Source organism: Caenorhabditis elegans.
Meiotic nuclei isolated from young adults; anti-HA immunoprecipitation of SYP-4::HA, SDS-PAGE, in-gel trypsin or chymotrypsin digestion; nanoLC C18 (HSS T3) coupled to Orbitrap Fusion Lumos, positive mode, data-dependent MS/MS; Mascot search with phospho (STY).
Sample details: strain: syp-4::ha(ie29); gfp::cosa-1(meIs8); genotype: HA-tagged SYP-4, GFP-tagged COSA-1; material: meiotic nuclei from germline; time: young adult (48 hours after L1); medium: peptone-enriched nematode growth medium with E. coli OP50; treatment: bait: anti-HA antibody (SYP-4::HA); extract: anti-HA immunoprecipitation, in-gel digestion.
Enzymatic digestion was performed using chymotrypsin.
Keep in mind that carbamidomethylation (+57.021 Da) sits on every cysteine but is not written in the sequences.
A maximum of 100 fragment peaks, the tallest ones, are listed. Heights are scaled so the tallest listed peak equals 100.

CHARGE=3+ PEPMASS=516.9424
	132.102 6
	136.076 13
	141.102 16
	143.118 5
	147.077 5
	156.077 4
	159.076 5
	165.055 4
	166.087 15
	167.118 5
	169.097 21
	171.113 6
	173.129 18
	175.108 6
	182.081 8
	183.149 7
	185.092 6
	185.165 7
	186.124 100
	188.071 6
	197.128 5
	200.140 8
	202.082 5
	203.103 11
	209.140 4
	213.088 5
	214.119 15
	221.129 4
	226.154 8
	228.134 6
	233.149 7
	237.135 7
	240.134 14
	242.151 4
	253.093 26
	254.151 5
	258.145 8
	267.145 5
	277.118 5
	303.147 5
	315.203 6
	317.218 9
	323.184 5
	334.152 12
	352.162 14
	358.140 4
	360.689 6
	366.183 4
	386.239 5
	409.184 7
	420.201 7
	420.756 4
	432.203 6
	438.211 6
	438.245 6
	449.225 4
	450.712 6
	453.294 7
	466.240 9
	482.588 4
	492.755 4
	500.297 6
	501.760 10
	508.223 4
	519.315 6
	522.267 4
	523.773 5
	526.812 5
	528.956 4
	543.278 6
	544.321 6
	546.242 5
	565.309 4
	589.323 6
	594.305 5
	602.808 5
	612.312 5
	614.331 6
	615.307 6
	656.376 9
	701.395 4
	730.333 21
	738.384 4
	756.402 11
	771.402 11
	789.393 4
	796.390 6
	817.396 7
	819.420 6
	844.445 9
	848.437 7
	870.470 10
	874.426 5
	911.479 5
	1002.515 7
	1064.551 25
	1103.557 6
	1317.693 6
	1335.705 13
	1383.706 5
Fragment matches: 186.124 = a2, 1064.551 = y10, 214.119 = b2, 240.134 = int(VGT-H2O), 352.162 = int(HVD), 1335.705 = y13, 771.402 = y7, 870.470 = y8, 656.376 = y6, 258.145 = int(VGT), 409.184 = int(GHVD), 233.149 = y2, 132.102 = y1, 1317.693 = y13-H2O, 519.315 = y5, 589.323 = y11++, 438.211 = int(DHGK), 323.184 = int(HGK), 523.773 = y10-H2O++
Suggested sequence: NVGTIGHVDHGKTTL (confidence 0.99)
Modifications: none | Chemical formula: C66H109N21O22 | Calculated mass: 1547.8056 Da | Matched intensity: 33% | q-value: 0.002 | Neutral mass: 1547.805 Da | Order taken from the database: N1-V2, G3-T4, G6-H7, G11-T13